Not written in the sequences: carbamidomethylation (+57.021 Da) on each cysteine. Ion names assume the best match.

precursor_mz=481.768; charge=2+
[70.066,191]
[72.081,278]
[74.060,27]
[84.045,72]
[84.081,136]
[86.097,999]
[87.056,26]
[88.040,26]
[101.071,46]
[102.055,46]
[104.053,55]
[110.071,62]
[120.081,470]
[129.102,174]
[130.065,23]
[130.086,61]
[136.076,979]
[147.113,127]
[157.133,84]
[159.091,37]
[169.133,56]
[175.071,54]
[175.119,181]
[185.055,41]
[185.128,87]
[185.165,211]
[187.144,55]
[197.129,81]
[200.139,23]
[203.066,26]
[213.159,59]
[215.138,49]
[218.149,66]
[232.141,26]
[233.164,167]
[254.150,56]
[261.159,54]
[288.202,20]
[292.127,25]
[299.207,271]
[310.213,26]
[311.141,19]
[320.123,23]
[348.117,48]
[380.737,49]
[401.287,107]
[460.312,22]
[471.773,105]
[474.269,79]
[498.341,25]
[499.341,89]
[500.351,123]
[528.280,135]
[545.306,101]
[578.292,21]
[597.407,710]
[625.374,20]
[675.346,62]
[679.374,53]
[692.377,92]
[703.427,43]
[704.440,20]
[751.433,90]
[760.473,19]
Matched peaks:
- 86.097: L/I immonium
- 136.076: Y immonium
- 597.407: y5
- 72.081: V immonium
- 299.207: y5^2
- 185.165: int. VL-28
- 70.066: P immonium
- 175.119: y1
- 500.351: y4
- 401.287: y3
- 197.129: int. PV
- 213.159: int. VL
- 169.133: int. PV-28
- 175.071: a2
- 380.737: y6^2
- 348.117: b3-18
- 185.055: b2-18
- 310.213: int. PVL
- 88.040: a1
- 203.066: b2
- 288.202: y2
- 760.473: y6
Call: DSYPVLIR
Confidence in the match: 99%
Mods: none
Calculated monoisotopic mass: 961.5233 Da
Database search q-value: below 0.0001
Protein match: 26S proteasome non-ATPase regulatory subunit 2 (A0A7M7G7S1)
Location: 72-79
Organism: Nasonia vitripennis
Measured neutral mass: 961.521 Da
Residues the ladder does not order: D1-S2

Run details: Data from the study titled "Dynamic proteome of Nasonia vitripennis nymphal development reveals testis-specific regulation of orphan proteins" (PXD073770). Derived from Nasonia vitripennis. Proteins were cut into peptides with trypsin. Spectra were acquired on Q Exactive HF.